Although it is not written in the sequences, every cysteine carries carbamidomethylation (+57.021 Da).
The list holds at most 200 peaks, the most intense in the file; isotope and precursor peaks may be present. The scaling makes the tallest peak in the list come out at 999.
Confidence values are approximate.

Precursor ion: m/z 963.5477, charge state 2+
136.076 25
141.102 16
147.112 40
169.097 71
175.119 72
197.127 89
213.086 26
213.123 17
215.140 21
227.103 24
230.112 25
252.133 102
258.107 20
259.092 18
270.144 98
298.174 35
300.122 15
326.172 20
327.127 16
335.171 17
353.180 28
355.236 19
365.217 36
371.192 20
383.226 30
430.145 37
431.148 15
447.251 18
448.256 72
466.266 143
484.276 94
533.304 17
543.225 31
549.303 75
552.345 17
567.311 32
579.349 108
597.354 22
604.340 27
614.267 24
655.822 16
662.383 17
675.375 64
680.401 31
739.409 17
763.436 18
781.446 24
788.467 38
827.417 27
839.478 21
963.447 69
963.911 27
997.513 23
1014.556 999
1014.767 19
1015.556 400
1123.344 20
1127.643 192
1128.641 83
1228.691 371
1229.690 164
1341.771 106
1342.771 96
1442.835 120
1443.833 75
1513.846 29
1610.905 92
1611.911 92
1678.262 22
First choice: LTTPATLTLPEIAASGLTR (99%)
Mods: none
Theoretical neutral mass: 1925.0833 Da
Mass error: -1.3 ppm
Bonds covered: 13 of 18
Protein: Protein rogdi homolog (Rogdi, Q3TDK6)
Residues the ladder does not order: L1-T2, P10-E11, S15-T18
Peak labels: y1 (175.12); y5 (533.30); y6 (604.34); y7 (675.38); y8 (788.47); y10 (1014.56); y11 (1127.64); y12 (1228.69); y13 (1341.77); y14 (1442.84); y15 (1513.85); y16 (1610.91); b2 (215.14); b5 (484.28); y13-H2O(2+) (662.38); b2-H2O (197.13); b3-H2O (298.17); b5-H2O (466.27); b6-H2O (567.31); b7-H2O (680.40); b8-H2O (781.45); internal PA-CO (141.10); internal PA (169.10); internal PE (227.10); internal AAS (230.11); internal TPA-H2O (252.13); internal TPA (270.14); internal TTPA (371.19); internal PATL (383.23); y10+i (1015.56); y11+i (1128.64); y12+i (1229.69); y13+i (1342.77); y14+i (1443.83); y16+i (1611.91)

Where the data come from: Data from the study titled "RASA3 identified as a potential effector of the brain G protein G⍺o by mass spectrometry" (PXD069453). In terms of species, the sample is from Mus musculus. Recorded for this sample: material: whole brain lysate immunoprecipitate; treatment: control IgG IP; extract: gel plug in-gel tryptic digest. The sample was digested using trypsin. Acquired on Q Exactive Plus with HCD.